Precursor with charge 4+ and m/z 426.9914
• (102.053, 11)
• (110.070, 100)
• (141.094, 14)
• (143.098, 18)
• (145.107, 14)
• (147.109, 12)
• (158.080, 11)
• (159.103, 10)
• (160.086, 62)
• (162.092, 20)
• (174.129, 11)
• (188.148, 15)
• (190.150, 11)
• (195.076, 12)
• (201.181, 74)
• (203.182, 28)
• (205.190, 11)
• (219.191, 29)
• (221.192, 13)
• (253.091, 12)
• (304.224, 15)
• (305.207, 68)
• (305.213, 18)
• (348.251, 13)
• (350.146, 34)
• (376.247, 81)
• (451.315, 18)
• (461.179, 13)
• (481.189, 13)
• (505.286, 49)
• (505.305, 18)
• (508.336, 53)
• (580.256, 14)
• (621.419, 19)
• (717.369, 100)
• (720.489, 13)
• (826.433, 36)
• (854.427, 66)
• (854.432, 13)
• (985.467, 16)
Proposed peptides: {"[iTRAQ8plex]-AEPDHMVLGK[iTRAQ8plex]": "99%"}
PTMs: an iTRAQ 8-plex tag on the N-terminus and an iTRAQ 8-plex tag on K10 | Elemental formula: C61[13C]14H125N19[15N]2O21S | Theoretical neutral mass: 1703.9490 Da | From protein: Isoleucine--tRNA ligase, cytoplasmic (Iars1, Q8BU30) | Taxon: Mus musculus | Neutral mass: 1703.936 Da | Residues the ladder does not order: P3-D4
Peak labels:
110.070: H immonium
253.091: DH internal
305.213: tag ion
348.251: a1
350.146: PDH internal
376.247: b1
451.315: y1
505.286: b2
508.336: y2
580.256: PDHMV internal
621.419: y3
717.369: b4
720.489: y4
826.433: a5
854.432: b5
985.467: b6

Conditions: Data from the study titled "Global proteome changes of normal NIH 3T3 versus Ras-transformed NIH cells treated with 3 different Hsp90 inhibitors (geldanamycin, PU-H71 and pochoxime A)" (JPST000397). In terms of species, the sample is from Mus musculus. The sample: material: cultured fibroblast cells; time: 24 h treatment; medium: DMEM with 10% fetal bovine serum; mixed in run: normal NIH-3T3 and Ras-transformed NIH-3T3 cells treated with vehicle (DMSO), geldanamycin, PU-H71 or pochoxime A. Enzyme: trypsin. The experiment used TripleTOF 5600 as its mass spectrometer.